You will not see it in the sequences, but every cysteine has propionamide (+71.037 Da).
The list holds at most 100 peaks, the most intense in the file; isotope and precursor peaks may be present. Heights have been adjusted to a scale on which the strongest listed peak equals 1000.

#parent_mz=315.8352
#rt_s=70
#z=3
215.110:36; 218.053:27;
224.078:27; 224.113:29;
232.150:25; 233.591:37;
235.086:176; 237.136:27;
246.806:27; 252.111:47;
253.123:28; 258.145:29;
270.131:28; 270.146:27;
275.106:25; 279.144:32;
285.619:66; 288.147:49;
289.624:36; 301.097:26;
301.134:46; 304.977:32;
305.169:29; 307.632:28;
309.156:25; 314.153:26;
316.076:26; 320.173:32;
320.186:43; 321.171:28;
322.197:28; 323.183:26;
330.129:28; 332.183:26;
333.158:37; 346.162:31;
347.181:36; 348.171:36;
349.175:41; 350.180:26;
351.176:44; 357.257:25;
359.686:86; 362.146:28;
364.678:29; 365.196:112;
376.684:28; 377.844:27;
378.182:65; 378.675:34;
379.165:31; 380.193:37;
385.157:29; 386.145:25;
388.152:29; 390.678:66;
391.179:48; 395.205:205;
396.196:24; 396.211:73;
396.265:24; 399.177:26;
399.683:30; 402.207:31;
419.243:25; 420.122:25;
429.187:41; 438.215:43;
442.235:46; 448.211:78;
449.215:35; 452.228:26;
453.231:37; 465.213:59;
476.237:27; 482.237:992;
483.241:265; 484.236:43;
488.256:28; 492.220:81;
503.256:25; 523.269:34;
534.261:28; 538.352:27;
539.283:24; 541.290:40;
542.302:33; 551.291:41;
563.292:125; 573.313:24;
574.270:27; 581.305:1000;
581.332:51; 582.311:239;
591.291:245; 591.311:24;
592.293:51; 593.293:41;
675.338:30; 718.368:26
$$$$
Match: LNHVSYGR, 95%
PTMs: none
Calculated monoisotopic mass: 944.4828 Da
Intensity explained: 55%
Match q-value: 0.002
Stretches of unproven order: L1-N2, Y6-R8
Fragment matches: 215.110: y2-NH3, 224.113: int. NH-CO, 237.136: int. HV, 252.111: int. NH, 347.181: b3-H2O, 348.171: b3-NH3, 349.175: b6-NH3(2+), 351.176: y6-NH3(2+), 359.686: y6(2+), 365.196: b3, 378.182: y3-NH3, 395.205: y3, 396.211: y3 iso1, 465.213: y4-NH3, 482.237: y4, 483.241: y4 iso1, 534.261: b5-NH3, 551.291: b5, 563.292: y5-H2O, 581.305: y5, 582.311: y5 iso1, 718.368: y6

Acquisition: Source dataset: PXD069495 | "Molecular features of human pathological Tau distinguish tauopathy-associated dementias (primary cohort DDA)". The biological source of the sample is Homo sapiens. Sample details: material: cerebral cortex; clinical group: Alzheimer disease; extract: sarkosyl-insoluble fraction. Protease used: trypsin. MS/MS acquired on timsTOF Pro.